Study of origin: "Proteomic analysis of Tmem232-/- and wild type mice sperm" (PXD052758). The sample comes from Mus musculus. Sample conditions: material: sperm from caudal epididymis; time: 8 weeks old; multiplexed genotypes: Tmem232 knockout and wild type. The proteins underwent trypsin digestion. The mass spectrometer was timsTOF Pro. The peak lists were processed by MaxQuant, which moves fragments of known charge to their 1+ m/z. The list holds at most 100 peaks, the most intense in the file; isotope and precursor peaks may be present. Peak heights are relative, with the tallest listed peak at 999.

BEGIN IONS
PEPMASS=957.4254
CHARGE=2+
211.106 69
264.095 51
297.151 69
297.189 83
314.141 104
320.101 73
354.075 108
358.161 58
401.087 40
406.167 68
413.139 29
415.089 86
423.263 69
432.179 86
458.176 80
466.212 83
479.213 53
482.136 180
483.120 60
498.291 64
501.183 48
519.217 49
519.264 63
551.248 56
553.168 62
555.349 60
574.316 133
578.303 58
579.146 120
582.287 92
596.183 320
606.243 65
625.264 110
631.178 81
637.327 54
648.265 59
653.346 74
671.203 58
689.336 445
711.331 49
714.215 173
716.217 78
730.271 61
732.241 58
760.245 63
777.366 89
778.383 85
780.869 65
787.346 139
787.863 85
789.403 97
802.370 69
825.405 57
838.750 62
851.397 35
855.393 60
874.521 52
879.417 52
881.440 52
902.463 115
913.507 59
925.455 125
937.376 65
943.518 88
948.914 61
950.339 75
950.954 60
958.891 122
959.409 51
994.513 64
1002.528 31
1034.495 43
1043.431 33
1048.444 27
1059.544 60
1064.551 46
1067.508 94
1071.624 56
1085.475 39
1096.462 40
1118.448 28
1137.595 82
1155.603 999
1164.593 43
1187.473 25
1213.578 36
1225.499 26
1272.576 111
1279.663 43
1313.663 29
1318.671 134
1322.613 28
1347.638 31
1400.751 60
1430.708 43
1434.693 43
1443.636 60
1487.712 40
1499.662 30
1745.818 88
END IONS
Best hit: C[Trioxidation]MAQNYPGVNVDELGQK
Reliability: 40%
Measured neutral mass: 1912.836 Da
Matched peaks:
| m/z | ion |
|---|---|
| 574.316 | y5 |
| 689.336 | y6 |
| 902.463 | y8 |
| 1155.603 | y11 |
| 578.303 | y11^2+ |
| 1318.671 | y12 |
| 354.075 | b3 |
| 482.136 | b4 |
| 596.183 | b5 |
| 1225.499 | b11 |
| 1137.595 | y11-H2O |
| 1745.818 | y16-NH3 |
| 579.146 | b5-NH3 |
| 948.914 | precursor-NH3^2+ |
| 358.161 | internal DEL |
| 582.287 | internal PGVNVD |